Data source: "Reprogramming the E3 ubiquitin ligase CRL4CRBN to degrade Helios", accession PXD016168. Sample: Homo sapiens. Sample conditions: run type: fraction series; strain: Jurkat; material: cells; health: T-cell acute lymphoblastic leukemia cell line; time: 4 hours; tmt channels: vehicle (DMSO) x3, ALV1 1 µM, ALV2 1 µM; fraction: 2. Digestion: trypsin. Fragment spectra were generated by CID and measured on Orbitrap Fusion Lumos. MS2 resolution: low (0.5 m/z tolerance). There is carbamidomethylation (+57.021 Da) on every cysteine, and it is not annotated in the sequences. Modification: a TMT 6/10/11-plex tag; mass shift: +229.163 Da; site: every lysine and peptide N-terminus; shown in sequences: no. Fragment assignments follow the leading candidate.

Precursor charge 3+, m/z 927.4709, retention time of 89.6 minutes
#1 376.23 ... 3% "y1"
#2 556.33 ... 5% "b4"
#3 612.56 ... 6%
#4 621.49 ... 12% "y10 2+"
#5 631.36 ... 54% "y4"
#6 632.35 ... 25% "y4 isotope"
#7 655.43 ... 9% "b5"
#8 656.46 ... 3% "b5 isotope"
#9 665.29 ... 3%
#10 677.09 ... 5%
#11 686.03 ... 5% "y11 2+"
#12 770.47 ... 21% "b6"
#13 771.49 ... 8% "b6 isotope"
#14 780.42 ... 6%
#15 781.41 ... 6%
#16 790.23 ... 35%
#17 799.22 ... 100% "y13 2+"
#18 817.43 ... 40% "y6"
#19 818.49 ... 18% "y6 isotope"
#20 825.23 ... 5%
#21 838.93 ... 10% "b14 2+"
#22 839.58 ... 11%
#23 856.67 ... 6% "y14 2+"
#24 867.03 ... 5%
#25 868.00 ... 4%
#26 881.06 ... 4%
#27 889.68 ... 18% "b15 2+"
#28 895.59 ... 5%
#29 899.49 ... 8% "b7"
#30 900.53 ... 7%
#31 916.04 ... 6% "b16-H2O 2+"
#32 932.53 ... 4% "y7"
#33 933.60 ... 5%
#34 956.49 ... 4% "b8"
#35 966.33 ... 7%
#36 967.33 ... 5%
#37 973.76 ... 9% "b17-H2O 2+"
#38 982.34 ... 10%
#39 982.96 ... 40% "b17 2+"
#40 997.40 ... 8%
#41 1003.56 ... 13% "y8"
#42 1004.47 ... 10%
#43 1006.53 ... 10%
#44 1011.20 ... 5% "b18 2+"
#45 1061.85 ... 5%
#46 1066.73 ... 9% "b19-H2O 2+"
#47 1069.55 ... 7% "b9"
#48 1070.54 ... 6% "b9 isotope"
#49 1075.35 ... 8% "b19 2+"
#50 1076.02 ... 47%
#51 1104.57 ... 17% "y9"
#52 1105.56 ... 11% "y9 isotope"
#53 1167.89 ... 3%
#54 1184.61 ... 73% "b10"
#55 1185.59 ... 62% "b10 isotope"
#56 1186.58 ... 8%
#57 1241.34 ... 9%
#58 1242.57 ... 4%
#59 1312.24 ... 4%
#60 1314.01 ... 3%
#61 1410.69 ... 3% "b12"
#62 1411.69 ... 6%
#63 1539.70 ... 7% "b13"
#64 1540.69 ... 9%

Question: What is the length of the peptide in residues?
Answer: Residues: 23.

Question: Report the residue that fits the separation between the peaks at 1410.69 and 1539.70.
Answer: A gap of 129.01 fits glutamate (E), residue mass 129.04.

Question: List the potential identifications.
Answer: AAALVDEGLDPEEHTADGEPSAK (very high)

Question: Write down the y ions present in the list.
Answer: y1, y4, y6, y7, y8, y9, y10, y11, y13 and y14.

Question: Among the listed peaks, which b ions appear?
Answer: b4, b5, b6, b7, b8, b9, b10, b12, b13, b14, b15, b17, b18 and b19.

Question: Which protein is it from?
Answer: Teashirt homolog 3 (TSHZ3, Q63HK5), residues 22 to 44.